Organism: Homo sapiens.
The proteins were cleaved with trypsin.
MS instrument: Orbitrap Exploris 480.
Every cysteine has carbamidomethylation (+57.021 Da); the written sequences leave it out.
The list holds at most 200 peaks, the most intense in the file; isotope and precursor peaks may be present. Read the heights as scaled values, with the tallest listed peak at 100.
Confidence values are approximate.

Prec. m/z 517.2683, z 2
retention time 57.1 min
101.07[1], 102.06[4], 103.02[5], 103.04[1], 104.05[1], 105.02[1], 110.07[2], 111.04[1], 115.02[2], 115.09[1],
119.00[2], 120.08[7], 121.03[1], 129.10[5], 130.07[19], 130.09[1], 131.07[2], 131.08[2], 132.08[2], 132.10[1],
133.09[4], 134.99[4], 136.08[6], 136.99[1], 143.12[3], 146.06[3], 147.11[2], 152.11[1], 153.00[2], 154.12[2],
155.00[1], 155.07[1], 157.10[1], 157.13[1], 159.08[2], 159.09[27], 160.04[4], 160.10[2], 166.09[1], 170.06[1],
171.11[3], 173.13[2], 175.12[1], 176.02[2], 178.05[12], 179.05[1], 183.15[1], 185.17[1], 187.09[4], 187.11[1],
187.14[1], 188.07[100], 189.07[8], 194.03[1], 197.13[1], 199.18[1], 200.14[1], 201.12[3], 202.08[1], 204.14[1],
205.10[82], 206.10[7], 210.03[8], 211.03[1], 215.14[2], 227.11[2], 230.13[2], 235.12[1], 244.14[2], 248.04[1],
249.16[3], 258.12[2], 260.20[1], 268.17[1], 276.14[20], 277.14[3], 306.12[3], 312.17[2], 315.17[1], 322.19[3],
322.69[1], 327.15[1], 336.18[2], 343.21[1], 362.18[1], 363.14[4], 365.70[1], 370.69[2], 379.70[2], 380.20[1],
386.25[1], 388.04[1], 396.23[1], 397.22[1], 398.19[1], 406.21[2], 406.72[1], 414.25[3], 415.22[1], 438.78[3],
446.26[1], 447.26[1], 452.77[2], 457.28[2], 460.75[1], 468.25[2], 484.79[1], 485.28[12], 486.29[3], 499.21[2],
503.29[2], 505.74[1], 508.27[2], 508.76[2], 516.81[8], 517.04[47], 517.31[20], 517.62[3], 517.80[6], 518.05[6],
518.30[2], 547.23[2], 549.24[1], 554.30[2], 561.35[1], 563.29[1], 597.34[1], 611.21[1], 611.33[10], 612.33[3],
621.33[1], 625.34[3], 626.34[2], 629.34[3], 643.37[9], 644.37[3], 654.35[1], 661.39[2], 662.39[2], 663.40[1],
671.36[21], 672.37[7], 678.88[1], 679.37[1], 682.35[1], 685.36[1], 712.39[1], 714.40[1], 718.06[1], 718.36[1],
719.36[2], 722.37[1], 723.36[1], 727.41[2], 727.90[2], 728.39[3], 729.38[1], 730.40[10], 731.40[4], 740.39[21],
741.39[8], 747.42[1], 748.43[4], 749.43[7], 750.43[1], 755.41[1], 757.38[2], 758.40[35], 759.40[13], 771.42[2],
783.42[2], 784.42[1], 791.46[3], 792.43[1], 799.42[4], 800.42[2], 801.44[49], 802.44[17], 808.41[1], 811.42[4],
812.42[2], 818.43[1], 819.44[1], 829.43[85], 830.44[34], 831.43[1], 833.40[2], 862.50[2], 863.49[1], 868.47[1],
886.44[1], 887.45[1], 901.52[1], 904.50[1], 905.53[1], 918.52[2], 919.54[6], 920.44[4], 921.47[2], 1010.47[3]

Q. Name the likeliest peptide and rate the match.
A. SRVAAWSAW
P(correct): 99%

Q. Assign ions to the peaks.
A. 131.08 (internal SA-CO), 143.12 (internal VA-CO), 159.08 (internal SA), 159.09 (imm(W)), 160.10 (imm(W) M+1), 171.11 (internal VA), 187.09 (y1-H2O+), 205.10 (y1+), 206.10 (y1+ M+1), 227.11 (b2-NH3+), 244.14 (b2+), 258.12 (y2-H2O+), 276.14 (y2+), 277.14 (y2+ M+1), 336.18 (b6++), 343.21 (b3+), 370.69 (b7-H2O++), 379.70 (b7++), 380.20 (b7++ M+1), 386.25 (a4+), 397.22 (b4-NH3+), 406.21 (b8-H2O++), 406.72 (b8-H2O++ M+1), 414.25 (b4+), 415.22 (b8++), 485.28 (b5+), 486.29 (b5+ M+1), 508.27 (precursor-H2O++), 508.76 (precursor-H2O++ M+1), 643.37 (a6+), 644.37 (a6+ M+1), 671.36 (b6+), 672.37 (b6+ M+1), 730.40 (a7+), 731.40 (a7+ M+1), 740.39 (b7-H2O+), 741.39 (b7-H2O+ M+1), 758.40 (b7+), 759.40 (b7+ M+1), 801.44 (a8+), 802.44 (a8+ M+1), 811.42 (b8-H2O+), 829.43 (b8+), 830.44 (b8+ M+1), 831.43 (b8+ M+2)

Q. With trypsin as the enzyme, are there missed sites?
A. The peptide has 1, after R2.

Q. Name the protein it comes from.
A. Epidermal growth factor receptor kinase substrate 8 (EPS8, Q12929), residues 231 to 239.